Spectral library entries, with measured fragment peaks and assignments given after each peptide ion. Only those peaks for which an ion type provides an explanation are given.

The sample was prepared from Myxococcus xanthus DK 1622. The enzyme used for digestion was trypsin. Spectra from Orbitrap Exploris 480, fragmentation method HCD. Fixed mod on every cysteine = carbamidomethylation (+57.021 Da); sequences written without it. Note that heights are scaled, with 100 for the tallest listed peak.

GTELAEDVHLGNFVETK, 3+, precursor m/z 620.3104
(270.109, 60) b3-18
(288.119, 25) b3
(303.172, 17) y5-18(2+)
(316.114, 14) int(AED)
(522.778, 27) y9(2+)
(572.316, 20) y10(2+)
(629.826, 22) y11(2+)
(630.324, 33) y11(2+) isotope
(685.338, 14) y12-18(2+)
(694.348, 35) y12(2+)
(729.865, 100) y13(2+)
(737.390, 13) y6
(786.409, 53) y14(2+)
(794.406, 47) y7
(850.930, 24) y15(2+)
(851.430, 28) y15(2+) isotope
(907.494, 43) y8
(1044.549, 26) y9
How sure: confident

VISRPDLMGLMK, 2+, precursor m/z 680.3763
(260.143, 11) y2-18
(278.154, 73) y2
(391.238, 9) y3
(448.260, 19) y4
(456.293, 13) b4
(485.264, 23) b9(2+)
(541.806, 7) b10(2+)
(574.306, 7) y10(2+)
(668.374, 34) b6
(671.371, 12) p-18(2+)
(692.383, 16) y6
(781.455, 13) b7
(884.500, 15) a8
(904.460, 17) y8
(912.496, 19) b8
(969.519, 71) b9
(1054.609, 33) a10
(1082.604, 100) b10
(1130.572, 7) y10-17
(1147.590, 12) y10
(1185.647, 21) a11
(1213.645, 48) b11
How sure: confident